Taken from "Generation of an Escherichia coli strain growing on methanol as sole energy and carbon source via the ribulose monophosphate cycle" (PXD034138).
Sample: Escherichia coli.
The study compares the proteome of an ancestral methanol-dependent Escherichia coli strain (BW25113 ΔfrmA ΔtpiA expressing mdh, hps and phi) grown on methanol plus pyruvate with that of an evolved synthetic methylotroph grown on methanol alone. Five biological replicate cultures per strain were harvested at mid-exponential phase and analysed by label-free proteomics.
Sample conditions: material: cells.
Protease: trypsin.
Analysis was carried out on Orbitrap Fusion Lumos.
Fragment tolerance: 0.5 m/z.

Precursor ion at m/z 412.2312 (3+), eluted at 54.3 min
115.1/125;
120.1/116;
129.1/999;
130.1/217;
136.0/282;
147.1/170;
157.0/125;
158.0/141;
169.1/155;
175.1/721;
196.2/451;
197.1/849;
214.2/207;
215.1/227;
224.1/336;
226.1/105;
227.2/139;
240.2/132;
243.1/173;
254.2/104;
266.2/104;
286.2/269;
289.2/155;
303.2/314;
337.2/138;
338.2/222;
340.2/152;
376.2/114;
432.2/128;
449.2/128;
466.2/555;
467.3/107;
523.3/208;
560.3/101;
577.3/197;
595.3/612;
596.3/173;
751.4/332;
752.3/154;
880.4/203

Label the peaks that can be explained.
immonium Y 136.0; y1-H2O+ 157.0; y1-NH3+ 158.0; y1+ 175.1; a2+ 214.2; b2-H2O+ 224.1; y2-NH3+ 286.2; y2+ 303.2; b3-H2O+ 337.2; b3-NH3+ 338.2; y6++ or b7-H2O++ 376.2; y3-NH3+ 449.2; y3+ 466.2; y3+ M+1 467.3; b5-H2O+ 523.3; y4-H2O+ 577.3; y4+ 595.3; y4+ M+1 596.3; y6+ 751.4; y6+ M+1 752.3; y7+ 880.4

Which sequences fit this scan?
QILEGVEYKR
Confidence in the match: confident
Competing matches: nothing close

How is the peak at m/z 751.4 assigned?
The ion y6+ gives the peak at m/z 751.4; it corresponds to the last 6 residues (GVEYKR), charge 1+.

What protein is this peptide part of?
HTH-type transcriptional regulator KdgR (kdgR, P76268), residues 162 to 171.

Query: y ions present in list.
y1, y2, y3, y4, y6 and y7.